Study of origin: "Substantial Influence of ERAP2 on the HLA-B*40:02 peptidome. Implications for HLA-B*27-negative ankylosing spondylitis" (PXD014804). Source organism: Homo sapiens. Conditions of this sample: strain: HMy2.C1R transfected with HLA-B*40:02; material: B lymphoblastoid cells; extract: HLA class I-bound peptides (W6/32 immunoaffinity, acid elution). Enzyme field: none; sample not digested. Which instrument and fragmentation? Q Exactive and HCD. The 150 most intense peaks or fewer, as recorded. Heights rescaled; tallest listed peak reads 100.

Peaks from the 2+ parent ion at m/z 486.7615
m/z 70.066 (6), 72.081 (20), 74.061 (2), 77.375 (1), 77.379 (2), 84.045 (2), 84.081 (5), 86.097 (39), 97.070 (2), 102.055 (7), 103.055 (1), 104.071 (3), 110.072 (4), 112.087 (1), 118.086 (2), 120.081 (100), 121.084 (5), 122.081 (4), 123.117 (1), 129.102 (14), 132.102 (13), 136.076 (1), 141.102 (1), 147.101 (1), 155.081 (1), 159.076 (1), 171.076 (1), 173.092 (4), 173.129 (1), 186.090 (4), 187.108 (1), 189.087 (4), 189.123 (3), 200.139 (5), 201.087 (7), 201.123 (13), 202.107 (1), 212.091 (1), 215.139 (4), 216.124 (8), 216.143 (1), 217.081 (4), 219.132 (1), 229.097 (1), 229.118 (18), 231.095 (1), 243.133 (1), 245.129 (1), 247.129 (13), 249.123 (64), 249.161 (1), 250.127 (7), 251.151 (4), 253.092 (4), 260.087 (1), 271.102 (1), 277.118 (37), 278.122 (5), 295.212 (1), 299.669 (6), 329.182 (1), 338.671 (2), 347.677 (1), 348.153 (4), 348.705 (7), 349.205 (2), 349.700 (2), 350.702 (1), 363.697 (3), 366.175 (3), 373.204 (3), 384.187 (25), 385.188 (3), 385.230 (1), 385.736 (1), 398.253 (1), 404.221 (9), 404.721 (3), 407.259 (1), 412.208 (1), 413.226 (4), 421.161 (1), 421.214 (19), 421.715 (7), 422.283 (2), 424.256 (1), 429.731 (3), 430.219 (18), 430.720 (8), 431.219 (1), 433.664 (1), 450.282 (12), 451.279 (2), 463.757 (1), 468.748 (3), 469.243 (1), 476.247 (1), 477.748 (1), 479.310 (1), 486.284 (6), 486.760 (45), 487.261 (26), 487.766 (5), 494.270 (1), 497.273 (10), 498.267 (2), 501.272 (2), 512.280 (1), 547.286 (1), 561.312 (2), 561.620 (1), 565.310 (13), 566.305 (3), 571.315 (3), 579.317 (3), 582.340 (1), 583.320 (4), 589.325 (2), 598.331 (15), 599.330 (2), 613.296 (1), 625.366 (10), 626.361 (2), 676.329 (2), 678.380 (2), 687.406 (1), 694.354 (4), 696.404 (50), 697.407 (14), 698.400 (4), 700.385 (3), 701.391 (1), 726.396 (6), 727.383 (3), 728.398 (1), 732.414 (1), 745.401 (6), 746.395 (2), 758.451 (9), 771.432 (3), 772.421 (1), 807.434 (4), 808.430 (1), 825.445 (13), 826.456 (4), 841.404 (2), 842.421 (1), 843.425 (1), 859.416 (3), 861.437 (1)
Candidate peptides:
1. FEAKIHDL [99%]
Calculated mass: 971.5076 Da; Mass error: +0.8 ppm; Cleavages seen: 7 of 7; Measured neutral mass: 971.508 Da
Matched peaks:
84.045  imm E-H2O
84.081  imm K-NH3
86.097  imm L/I
102.055  imm E
110.072  imm H
120.081  imm F
121.084  imm F 13C
132.102  y1
173.092  internal EA-CO
200.139  internal AK
201.087  internal EA
229.118  y2-H2O
247.129  y2
249.123  a2
250.127  a2 13C
251.151  internal IH
253.092  internal HD
277.118  b2
278.122  b2 13C
329.182  internal EAK
348.153  b3
348.705  y6^2+
349.205  y6^2+ 13C
363.697  b6^2+
366.175  y3-H2O
384.187  y3
385.188  y3 13C
404.221  y7-H2O^2+
404.721  y7-H2O^2+ 13C
412.208  b7-H2O^2+
413.226  y7^2+
421.214  b7^2+
421.715  b7^2+ 13C
450.282  internal AKIH
476.247  b4
486.760  precursor^2+
487.261  precursor^2+ 13C
487.766  precursor^2+ 13C2
494.270  internal KIHD
497.273  y4
625.366  y5
696.404  y6
697.407  y6 13C
698.400  a6
726.396  b6
807.434  y7-H2O
825.445  y7